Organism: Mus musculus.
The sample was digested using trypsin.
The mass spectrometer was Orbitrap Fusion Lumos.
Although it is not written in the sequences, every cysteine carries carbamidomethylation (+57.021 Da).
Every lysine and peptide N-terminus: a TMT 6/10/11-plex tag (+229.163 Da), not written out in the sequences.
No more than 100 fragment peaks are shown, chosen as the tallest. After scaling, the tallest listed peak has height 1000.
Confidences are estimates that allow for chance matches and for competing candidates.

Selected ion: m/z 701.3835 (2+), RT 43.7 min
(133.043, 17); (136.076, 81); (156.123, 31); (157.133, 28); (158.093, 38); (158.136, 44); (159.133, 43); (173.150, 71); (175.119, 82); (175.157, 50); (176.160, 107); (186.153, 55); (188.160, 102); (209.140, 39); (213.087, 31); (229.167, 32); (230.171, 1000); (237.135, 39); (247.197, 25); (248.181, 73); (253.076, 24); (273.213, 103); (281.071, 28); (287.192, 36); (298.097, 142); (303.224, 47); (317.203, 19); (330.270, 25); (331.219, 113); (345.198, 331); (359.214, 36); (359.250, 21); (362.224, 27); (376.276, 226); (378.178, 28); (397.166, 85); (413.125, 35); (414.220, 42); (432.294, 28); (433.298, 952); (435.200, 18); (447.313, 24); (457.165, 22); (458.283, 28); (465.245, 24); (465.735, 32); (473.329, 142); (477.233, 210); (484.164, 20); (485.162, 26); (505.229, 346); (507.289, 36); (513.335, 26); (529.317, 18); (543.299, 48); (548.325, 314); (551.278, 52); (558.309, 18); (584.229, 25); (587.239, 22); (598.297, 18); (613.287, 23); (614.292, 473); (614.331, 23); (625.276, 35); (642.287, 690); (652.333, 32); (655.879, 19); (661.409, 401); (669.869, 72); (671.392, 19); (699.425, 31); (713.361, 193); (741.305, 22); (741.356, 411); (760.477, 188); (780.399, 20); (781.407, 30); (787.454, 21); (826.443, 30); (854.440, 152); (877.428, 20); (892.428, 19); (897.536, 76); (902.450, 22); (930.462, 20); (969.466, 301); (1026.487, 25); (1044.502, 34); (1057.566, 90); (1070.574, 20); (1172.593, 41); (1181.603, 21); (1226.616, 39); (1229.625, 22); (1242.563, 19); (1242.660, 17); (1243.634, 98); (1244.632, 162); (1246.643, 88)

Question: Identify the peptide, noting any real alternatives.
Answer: DCHVIDGK
Probability: 99%
Alternative assignments: -

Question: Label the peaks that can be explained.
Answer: y1 = 376.276 | y2 = 433.298 | y3 = 548.325 | y4 = 661.409 | y5 = 760.477 | y6 = 897.536 | y7 = 1057.566 | b1 = 345.198 | b2 = 505.229 | b3 = 642.287 | b4 = 741.356 | b5 = 854.440 | b6 = 969.466 | b7 = 1026.487 | y1-NH3 = 359.250 | a1 = 317.203 | a2 = 477.233 | a3 = 614.292 | a4 = 713.361 | a5 = 826.443 | int HV-CO = 209.140 | int HV = 237.135 | int CH = 298.097 | int CHV = 397.166 | int HVID = 465.245 | immonium C(cam) = 133.043 | whole tag = 230.171

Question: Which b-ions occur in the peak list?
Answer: b1, b2, b3, b4, b5, b6 and b7.

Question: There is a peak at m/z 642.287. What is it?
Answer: The peak at m/z 642.287 is the ion b3, which here means the first 3 residues (DCH), charge 1+.

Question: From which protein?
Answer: Tubulin polymerization-promoting protein (Tppp, Q7TQD2), residues 81 to 88.

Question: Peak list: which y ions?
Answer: y1, y2, y3, y4, y5, y6 and y7.